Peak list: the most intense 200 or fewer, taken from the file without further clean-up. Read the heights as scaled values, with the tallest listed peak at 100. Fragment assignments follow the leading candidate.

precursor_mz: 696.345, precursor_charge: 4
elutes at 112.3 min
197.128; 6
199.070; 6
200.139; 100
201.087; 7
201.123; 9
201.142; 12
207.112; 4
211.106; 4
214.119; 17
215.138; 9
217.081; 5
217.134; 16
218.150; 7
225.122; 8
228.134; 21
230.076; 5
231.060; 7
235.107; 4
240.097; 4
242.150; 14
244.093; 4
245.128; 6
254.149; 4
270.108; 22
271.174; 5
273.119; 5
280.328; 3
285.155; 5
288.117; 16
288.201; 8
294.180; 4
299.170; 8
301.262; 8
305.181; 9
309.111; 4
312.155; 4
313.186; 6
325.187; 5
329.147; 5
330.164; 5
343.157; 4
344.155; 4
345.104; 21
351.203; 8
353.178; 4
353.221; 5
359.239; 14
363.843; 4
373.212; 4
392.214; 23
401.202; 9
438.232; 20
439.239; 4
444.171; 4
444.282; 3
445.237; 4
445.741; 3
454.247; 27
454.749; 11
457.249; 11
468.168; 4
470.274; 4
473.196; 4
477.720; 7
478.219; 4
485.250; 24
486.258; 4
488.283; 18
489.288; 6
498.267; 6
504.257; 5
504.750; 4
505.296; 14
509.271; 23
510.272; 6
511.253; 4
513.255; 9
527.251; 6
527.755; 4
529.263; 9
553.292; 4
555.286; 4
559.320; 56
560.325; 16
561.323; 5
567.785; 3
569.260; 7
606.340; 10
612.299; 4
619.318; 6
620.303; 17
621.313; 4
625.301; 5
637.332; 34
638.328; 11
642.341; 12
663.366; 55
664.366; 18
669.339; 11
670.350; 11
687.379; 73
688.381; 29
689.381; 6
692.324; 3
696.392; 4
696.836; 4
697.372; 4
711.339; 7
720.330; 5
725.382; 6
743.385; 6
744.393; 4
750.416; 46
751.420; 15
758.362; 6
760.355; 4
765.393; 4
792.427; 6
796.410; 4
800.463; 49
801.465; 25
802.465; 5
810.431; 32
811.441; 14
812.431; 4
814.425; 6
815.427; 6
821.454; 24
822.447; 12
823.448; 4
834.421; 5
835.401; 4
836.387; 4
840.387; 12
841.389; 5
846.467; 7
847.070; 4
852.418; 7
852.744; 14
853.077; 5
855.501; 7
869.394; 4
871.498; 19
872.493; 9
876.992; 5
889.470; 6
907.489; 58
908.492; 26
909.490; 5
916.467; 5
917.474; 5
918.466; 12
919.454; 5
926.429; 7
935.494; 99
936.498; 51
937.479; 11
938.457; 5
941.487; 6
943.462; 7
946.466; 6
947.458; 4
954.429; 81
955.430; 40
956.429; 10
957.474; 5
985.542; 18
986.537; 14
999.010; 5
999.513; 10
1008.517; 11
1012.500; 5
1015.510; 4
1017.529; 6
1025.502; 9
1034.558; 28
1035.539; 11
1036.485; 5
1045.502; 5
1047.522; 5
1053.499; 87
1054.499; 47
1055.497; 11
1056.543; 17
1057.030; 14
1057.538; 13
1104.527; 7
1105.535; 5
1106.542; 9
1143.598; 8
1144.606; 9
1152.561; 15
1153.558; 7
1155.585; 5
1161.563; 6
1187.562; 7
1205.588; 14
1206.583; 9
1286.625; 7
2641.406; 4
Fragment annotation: 218.15 [y2]; 305.18 [y3]; 392.21 [y4]; 505.30 [y5]; 606.34 [y6]; 663.37 [y7]; 810.43 [y8]; 907.49 [y9]; 454.25 [y9(2+)]; 876.99 [y16(2+)]; 999.01 [y18(2+)]; 1056.54 [y19(2+)]; 852.42 [y23(3+)]; 228.13 [b2]; 343.16 [b3]; 201.12 [y2-17]; 792.43 [y8-18]; 889.47 [y9-18]; 445.24 [y9-18(2+)]; 669.34 [y13-18(2+)]; 1047.52 [y19-18(2+)]; 211.11 [b2-17]; 1187.56 [b21-17(2+)]; 200.14 [a2]; 329.15 [internal DNV]; 345.10 [internal DDN]; 444.17 [internal DDNV]; 470.27 [internal LREA]; 486.26 [internal DEKL]; 504.26 [internal REAF]; 201.14 [a2+i]; 445.74 [y9-18(2+)+i]; 454.75 [y9(2+)+i]; 664.37 [y7+i]; 811.44 [y8+i]; 908.49 [y9+i]; 909.49 [y9+2i]; 999.51 [y18(2+)+i]
Rank 1: NLDDNVDDEKLREAFTPFGTISSAK (confidence 90%)
Source protein: Polyadenylate-binding protein (PANT1444_LOCUS11531, A0A7S0ETD6)
Location: 244-268
Order taken from the database: N1-L2, D4-V6, D8-E9, K10-T16, A24-K25

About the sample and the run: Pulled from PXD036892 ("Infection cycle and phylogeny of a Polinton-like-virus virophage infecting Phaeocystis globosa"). The sample: method: Q Exactive HF. Enzyme: trypsin. The technique used to fragment the peptides was HCD.